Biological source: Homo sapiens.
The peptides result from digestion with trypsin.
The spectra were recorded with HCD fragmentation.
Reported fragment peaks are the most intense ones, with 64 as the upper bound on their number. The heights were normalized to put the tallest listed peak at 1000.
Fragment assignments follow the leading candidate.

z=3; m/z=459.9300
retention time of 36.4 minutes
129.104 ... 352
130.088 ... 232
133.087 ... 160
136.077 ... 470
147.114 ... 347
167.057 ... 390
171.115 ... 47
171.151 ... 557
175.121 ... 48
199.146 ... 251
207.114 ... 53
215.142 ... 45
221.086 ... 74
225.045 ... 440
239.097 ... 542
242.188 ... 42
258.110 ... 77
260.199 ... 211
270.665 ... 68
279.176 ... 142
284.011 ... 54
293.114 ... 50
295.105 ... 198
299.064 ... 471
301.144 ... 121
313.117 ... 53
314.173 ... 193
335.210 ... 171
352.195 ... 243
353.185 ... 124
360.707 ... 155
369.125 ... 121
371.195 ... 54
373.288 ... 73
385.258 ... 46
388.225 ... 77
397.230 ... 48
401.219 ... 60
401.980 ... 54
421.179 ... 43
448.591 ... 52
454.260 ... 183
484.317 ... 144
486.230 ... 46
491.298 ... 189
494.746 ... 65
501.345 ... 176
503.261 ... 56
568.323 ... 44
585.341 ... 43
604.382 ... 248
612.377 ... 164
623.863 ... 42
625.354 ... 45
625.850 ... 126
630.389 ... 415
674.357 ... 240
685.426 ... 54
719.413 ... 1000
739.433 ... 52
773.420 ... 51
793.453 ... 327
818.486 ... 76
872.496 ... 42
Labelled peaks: 136.08 -> immonium Y; 630.39 -> y5; 129.10 -> b2++; 147.11 -> y1; 793.45 -> y6; 130.09 -> y1-NH3; 260.20 -> y2; 454.26 -> prec-NH3+++; 501.35 -> y4; 612.38 -> y5-H2O; 484.32 -> y4-NH3; 353.19 -> int. EQL-H2O; 388.23 -> y6-H2O++; 373.29 -> y3; 494.75 -> b8-NH3++; 503.26 -> b8++; 371.20 -> int. EQL; 397.23 -> y6++; 385.26 -> b3; 625.35 -> y10++; 421.18 -> int. YEQ; 585.34 -> b5; 242.19 -> y2-H2O
Sequence: KKQEAYEQLLK, highly likely, 90%
Modifications: none
Calculated monoisotopic mass: 1376.7664 Da
Precursor error: +1.3 ppm
Explained intensity: 34%
Backbone bonds with an ion: 9 of 10
Taxon: Homo sapiens